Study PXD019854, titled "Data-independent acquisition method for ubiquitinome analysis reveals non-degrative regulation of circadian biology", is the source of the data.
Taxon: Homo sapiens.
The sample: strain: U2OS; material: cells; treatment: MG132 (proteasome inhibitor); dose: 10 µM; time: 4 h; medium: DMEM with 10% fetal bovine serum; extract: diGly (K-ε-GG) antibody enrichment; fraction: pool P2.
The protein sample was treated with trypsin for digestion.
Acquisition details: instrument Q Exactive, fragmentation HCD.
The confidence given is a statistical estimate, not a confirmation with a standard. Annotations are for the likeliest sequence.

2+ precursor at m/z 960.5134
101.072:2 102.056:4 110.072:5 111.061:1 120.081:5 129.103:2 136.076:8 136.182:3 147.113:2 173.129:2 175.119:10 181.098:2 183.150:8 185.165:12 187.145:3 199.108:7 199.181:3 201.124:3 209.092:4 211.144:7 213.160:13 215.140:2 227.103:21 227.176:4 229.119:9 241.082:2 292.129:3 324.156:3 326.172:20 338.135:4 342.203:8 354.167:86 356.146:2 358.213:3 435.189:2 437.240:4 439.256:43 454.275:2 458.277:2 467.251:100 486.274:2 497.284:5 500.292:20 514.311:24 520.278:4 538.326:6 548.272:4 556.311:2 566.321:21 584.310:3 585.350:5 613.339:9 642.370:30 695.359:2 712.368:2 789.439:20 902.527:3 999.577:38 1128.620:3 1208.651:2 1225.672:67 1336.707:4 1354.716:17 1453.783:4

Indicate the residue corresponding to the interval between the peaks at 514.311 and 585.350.
Here the gap is 71.039, a match for alanine (A) with its residue mass of 71.037.

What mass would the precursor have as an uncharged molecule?
1919.012 Da [(m/z − 1.00728) × 2].

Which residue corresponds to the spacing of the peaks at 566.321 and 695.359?
The separation is 129.038, consistent with glutamate (E) at residue mass 129.043.

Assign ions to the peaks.
y1 +R at 175.119, y3 +PK[GG] at 514.311, y4 +A at 585.350, y5 +G at 642.370, y6 +F at 789.439, y7 +L at 902.527, y8 +P at 999.577, y8²⁺ at 500.292, y9 +E at 1128.620, y10 +P at 1225.672, y10²⁺ at 613.339, y11 +E at 1354.716, y12 +V at 1453.783, b2 +[Gln->pyro-Glu]-QE at 241.082, b3 +I at 354.167, b4 +L at 467.251, b5 +V at 566.321, b6 +E at 695.359, y3-NH3 at 497.284, y10-NH3 at 1208.651, y11-H2O at 1336.707, a3 at 326.172, a4 at 439.256, a5 at 538.326, int. PL-CO at 183.150, int. LV-CO at 185.165, int. EP-CO at 199.108, int. IL-CO at 199.181, int. VE-CO at 201.124, int. EP-H2O at 209.092, int. PL at 211.144, int. LV at 213.160, int. EP at 227.103, int. IL at 227.176, int. VE at 229.119, int. PEP at 324.156, int. EPE-H2O at 338.135, int. LVE at 342.203, int. EPE at 356.146, int. PLF at 358.213, int. PEPL at 437.240, int. PLFGA at 486.274, int. PEPLF at 584.310, immonium Q at 101.072, immonium E at 102.056, immonium F at 120.081

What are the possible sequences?
[Gln->pyro-Glu]-QEILVEPEPLFGAPK[GG]R (confident)

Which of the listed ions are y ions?
y1, y3, y4, y5, y6, y7, y8, y9, y10, y11 and y12.

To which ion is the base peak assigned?
The peak at m/z 467.251 belongs to b4, i.e. the first 4 residues (QEIL), charge 1+.

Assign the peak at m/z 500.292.
For m/z 500.292, the assignment is y8²⁺: the last 8 residues (PLFGAPKR), charge 2+.